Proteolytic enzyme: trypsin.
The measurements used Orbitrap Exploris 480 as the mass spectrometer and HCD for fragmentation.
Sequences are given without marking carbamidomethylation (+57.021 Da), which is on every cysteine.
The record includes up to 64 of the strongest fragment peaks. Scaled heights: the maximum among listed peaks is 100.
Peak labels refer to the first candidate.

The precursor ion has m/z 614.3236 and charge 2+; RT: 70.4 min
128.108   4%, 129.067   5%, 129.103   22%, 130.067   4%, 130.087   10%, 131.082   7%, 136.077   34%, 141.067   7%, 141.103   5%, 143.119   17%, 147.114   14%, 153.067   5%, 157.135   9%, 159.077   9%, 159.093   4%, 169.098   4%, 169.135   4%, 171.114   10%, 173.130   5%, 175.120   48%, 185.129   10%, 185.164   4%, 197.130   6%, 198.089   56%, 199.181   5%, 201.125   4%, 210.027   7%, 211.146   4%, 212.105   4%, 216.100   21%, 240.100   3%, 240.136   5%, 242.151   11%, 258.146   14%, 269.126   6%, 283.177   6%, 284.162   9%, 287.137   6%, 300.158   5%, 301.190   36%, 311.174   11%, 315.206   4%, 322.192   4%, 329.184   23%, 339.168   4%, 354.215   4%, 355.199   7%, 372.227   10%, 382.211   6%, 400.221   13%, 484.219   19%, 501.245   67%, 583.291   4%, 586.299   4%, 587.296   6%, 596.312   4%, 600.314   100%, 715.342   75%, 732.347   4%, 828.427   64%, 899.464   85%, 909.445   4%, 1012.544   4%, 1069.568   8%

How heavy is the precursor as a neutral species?
It is 1226.633 Da, since (m/z − 1.00728) × 2 gives that value.

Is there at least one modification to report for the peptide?
None to report.

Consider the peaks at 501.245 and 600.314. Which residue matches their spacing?
Taking the difference yields 99.069, in agreement with valine (V), residue mass 99.068.

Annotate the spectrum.
mz,ion
175.120,y1 +R
501.245,y4 +PND
600.314,y5 +V
715.342,y6 +D
828.427,y7 +L
899.464,y8 +A
1012.544,y9 +L
1069.568,y10 +G
159.077,b2 +AS
216.100,b3 +G
329.184,b4 +L
400.221,b5 +A
484.219,y4-17
583.291,y5-17
141.067,b2-18
198.089,b3-18
311.174,b4-18
382.211,b5-18
131.082,a2
301.190,a4
372.227,a5
143.119,int. GL-28
157.135,int. LA-28
169.135,int. VP-28
171.114,int. GL
185.129,int. LA
197.130,int. VP
212.105,int. PN
240.136,int. SGL-18
242.151,int. GLA
258.146,int. SGL
300.158,int. ALD

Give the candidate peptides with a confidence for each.
ASGLALDVPNDR
Assignment confidence: 99%
Could also be: none

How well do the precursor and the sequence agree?
With a calculated m/z of 614.3200, the error comes to +5.8 ppm.

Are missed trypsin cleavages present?
No, none.

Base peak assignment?
The m/z 600.314 peak is y5, meaning the last 5 residues (VPNDR), charge 1+.